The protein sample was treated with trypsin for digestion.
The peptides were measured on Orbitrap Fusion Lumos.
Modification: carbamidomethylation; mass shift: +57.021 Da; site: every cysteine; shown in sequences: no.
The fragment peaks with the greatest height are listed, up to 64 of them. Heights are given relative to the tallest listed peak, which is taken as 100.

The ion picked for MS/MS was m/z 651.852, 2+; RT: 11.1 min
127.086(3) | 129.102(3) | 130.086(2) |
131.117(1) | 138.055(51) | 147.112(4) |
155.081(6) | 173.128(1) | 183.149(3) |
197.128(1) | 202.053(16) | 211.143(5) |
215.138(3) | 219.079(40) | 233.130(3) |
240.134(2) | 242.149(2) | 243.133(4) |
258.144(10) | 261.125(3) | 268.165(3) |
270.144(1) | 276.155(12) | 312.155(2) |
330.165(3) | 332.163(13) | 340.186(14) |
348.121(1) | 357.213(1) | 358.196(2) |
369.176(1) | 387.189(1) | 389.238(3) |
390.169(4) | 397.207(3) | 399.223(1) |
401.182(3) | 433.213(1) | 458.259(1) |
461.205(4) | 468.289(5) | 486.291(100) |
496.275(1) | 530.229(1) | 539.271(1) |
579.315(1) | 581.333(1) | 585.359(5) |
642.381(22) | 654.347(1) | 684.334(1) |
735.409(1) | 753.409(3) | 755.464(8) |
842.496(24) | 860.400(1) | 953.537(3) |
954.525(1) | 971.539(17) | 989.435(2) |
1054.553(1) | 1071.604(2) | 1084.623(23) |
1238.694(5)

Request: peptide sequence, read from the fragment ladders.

The precursor m/z of 651.852 at charge 2+ translates to a neutral mass of 1301.689 Da.

Reading the y ions from the C-terminus, with water plus a proton (19.018) as the start:
y1 147.112: +128.094 = K
y2 276.155: +129.043 = E
y3 389.238: +113.083 = L/I
y4 486.291: +97.053 = P
y5 585.359: +99.068 = V
y6 642.381: +57.022 = G
y7 755.464: +113.083 = L/I
y8 842.496: +87.032 = S
y9 971.539: +129.043 = E
y10 1084.623: +113.084 = L/I
Final y -> MH+: 218.07 = tentatively A + M(+15.99), or M + S, order unknown

b ladder as read from the N-terminus, with a proton (1.007) as the base:
b2 219.079: +218.072 = tentatively A + M(+15.99), or M + S, order unknown
b3 332.163: +113.084 = L/I
b4 461.205: +129.042 = E

Partial sequence: (218.072 Da)LESLGVPLEK. I and L are not distinguished.

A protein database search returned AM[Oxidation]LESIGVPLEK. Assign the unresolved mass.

AM[Oxidation] weighs 218.073, for the gap of 218.072.
Its calculated mass is 1301.690 Da, and the precursor gives 1301.689.

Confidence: 99%
Labelled peaks: 486.291: y4 | 219.079: b2 | 842.496: y8 | 1084.623: y10 | 642.381: y6 | 971.539: y9 | 340.186: int PLE | 332.163: b3 | 276.155: y2 | 258.144: y2-H2O | 755.464: y7 | 155.081: b2-CH4SO | 585.359: y5 | 211.143: int PL | 461.205: b4 | 147.112: y1 | 243.133: int LE | 390.169: int M[Oxidation]LE | 261.125: int M[Oxidation]L | 753.409: b8-CH4SO | 183.149: int PL-CO | 129.102: y1-H2O | 389.238: y3 | 330.165: int LES | 268.165: b3-CH4SO | 233.130: int M[Oxidation]L-CO | 215.138: int LE-CO | 397.207: b4-CH4SO | 953.537: y9-H2O | 312.155: int LES-H2O | 130.086: y1-NH3 | 654.347: b7-CH4SO | 357.213: int SIGV | 530.229: b5-H2O | 433.213: a4 | 197.128: int VP | 387.189: int ESIG